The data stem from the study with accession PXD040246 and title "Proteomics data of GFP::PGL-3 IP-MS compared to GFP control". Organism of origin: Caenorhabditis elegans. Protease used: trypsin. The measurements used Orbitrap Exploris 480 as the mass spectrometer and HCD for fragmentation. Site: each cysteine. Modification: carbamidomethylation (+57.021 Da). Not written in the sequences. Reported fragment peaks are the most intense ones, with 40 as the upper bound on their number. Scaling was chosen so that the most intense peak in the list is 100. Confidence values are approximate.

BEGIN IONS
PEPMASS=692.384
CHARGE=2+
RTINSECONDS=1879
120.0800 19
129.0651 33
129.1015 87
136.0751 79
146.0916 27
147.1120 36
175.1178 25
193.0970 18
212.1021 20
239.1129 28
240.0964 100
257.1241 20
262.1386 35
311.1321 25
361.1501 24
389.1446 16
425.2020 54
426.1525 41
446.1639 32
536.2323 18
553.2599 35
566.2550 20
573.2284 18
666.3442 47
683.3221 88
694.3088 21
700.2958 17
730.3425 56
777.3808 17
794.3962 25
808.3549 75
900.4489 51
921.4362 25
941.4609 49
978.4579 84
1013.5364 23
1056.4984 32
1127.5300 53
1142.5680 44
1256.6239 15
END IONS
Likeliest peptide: KIEIGLPNEQSR (strong)
Modifications: none; Explained intensity: 13%; Bonds covered: 5 of 11; Protein: Probable 26S proteasome regulatory subunit 10B (rpt-4, O17071); Taxon: Caenorhabditis elegans
Peaks accounted for:
730.3425  y6
900.4489  y8
1142.5680  y10
175.1178  y1
1013.5364  y9